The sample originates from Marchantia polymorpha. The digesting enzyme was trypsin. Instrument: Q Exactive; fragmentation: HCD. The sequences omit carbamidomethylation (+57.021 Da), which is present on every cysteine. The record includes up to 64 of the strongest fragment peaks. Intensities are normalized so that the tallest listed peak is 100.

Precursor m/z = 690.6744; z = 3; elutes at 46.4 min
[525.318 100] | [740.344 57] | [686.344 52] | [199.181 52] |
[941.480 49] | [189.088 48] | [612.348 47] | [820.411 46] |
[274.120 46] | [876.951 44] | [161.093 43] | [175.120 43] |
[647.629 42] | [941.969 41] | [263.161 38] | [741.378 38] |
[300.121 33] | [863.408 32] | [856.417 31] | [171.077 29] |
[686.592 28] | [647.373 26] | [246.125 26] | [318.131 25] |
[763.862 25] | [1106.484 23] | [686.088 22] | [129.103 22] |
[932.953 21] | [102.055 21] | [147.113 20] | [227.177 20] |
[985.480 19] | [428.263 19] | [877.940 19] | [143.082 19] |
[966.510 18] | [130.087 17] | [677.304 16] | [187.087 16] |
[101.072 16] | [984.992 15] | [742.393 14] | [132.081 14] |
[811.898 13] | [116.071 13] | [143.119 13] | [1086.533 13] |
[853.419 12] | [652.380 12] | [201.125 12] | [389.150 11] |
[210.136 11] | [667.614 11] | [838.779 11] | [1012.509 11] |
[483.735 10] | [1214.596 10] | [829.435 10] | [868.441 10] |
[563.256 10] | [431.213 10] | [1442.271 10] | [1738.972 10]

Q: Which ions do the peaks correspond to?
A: y1 +R at 175.120, y4 +GPV at 428.263, y5 +P at 525.318, y5 2+ at 263.161, y6 +S at 612.348, y7 +E at 741.378, y8 +D at 856.417, y13 2+ at 763.862, y14 2+ +L at 820.411, y15 2+ +L at 876.951, y16 2+ +E at 941.480, y17 2+ +S at 984.992, b2 +TS at 189.088, b3 +E at 318.131, b4 +L at 431.213, b7 +LRE at 829.435, b9 +QE at 1086.533, b10 +Q at 1214.596, y9-H2O 2+ at 483.735, y12-NH3 2+ at 677.304, y14-NH3 2+ at 811.898, y15-NH3 2+ at 868.441, y16-NH3 2+ at 932.953, b2-H2O at 171.077, b3-H2O at 300.121, a2 at 161.093, int. LL-CO at 199.181, int. LL at 227.177, Q immonium at 101.072, E immonium at 102.055

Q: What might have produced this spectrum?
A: {"TSELLREQEQDESPGPVR": "99%"}

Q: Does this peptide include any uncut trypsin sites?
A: 1 altogether: after R6.

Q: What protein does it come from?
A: Uncharacterized protein (AXG93_938s1040, A0A176VRJ9), residues 1835 to 1852; it is shared, with other genes numbering 1.